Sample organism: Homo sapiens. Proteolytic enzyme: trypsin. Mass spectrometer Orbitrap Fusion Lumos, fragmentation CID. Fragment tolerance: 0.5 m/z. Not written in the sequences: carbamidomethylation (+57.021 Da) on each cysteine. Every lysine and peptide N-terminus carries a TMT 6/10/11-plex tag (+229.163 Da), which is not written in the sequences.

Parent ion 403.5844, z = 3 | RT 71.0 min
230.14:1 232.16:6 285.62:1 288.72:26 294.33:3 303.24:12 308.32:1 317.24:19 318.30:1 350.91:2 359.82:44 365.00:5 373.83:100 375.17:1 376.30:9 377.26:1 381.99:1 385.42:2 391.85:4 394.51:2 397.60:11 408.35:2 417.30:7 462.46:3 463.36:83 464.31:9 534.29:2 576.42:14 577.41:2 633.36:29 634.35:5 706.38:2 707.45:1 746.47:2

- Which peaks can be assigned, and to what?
  376.30 y1 +K; 463.36 y2 +S; 232.16 y2^2; 576.42 y3 +I; 746.47 b5; 373.83 b5^2; 417.30 b6^2 +S; 288.72 y3^2 or b3^2; 317.24 y4^2 or b4^2; 633.36 b4 or y4; 397.60 prec-H2O^3; 377.26 y1 M+1; 464.31 y2 M+1; 577.41 y3 M+1

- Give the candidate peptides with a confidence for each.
  AQFGISK
Confidence: firm, 98%

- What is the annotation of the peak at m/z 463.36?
  That peak, m/z 463.36, is y2: the last 2 residues (SK), charge 1+.